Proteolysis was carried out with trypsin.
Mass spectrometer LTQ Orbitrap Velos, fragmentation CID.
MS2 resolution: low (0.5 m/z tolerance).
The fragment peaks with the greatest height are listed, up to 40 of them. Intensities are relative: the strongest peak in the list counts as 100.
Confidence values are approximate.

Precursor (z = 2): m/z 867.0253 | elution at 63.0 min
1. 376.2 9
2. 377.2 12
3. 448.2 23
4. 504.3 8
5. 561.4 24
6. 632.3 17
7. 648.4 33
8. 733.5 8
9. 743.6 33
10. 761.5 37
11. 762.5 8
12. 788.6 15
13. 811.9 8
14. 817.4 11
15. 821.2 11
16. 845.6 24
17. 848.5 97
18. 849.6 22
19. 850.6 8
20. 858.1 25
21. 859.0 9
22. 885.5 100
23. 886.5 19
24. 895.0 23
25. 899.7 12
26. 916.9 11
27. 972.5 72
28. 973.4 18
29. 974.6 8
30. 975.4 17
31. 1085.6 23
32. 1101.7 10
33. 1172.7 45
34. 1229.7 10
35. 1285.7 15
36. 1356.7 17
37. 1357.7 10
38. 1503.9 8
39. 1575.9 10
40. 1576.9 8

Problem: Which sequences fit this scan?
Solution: (tmt)-FALSLSPGVQQK(tmt)
Match probability: 0.99

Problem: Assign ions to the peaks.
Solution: 885.5 y6+ | 848.5 b6+ | 972.5 y7+ | 1172.7 y9+ | 761.5 b5+ | 648.4 b4+ | 858.1 precursor-H2O++ | 561.4 b3+ | 1085.6 y8+ | 448.2 b2+ | 849.6 b6+ M+1 | 886.5 y6+ M+1 | 973.4 y7+ M+1 | 1356.7 y11+ | 632.3 y3+ | 788.6 y5+ | 1285.7 y10+ | 377.2 b1+ | 1101.7 b9+ | 1229.7 b10+ | 376.2 y1+ | 733.5 a5+ | 762.5 b5+ M+1 | 504.3 y2+

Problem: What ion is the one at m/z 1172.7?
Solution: Peak m/z 1172.7 -> y9+: the last 9 residues (SLSPGVQQK), charge 1+.

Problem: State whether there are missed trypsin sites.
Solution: Count: 0.

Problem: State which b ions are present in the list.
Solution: b1, b2, b3, b4, b5, b6, b9 and b10.